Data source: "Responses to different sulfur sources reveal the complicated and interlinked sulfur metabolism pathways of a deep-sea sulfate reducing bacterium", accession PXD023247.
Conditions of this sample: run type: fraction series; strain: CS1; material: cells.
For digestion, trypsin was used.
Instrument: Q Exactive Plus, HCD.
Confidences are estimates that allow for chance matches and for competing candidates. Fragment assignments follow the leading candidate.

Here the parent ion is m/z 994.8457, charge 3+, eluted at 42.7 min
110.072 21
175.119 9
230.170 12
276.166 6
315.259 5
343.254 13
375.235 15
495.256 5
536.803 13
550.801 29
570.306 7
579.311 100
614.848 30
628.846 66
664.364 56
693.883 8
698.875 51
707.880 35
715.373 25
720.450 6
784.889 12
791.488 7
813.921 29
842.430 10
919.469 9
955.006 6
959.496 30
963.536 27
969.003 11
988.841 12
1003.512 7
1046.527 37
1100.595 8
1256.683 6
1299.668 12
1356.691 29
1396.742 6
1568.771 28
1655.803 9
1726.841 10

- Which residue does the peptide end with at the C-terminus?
  That is arginine (R).

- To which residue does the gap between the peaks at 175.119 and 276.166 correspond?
  The spacing comes out at 101.047. That corresponds to threonine (T), residue mass 101.048.

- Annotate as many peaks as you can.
  110.072 imm(H)
175.119 y_1
230.170 tag ion
276.166 y_2
315.259 a_1
343.254 b_1
375.235 y_3
550.801 b_8++
570.306 b_9-H2O++
579.311 b_9++
628.846 b_10++
664.364 b_11++
698.875 b_12-H2O++
707.880 b_12++
715.373 y_6
720.450 b_4
784.889 y_15++
791.488 b_5
813.921 b_14++
842.430 b_15++
919.469 b_17++
959.496 y_8
963.536 b_7
969.003 b_18++
988.841 parent-H2O+++
1003.512 b_19-H2O++
1046.527 y_9
1100.595 b_8
1256.683 b_10
1299.668 y_12
1356.691 y_13
1396.742 b_12-H2O
1568.771 y_15
1655.803 y_16
1726.841 y_17

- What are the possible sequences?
  1. (tmt)-IYTIAGDHGVASPDGPGVSPFPQDVTR (confidence 0.99)

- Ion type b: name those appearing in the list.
  b1, b4, b5, b7, b8, b9, b10, b11, b12, b14, b15, b17 and b18.

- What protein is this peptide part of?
  Nicotinate-nucleotide--dimethylbenzimidazole phosphoribosyltransferase (cobT, A0A6P1ZD86), residues 67 to 93.

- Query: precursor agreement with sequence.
  Theory gives m/z 994.8435; the error is then +2.2 ppm.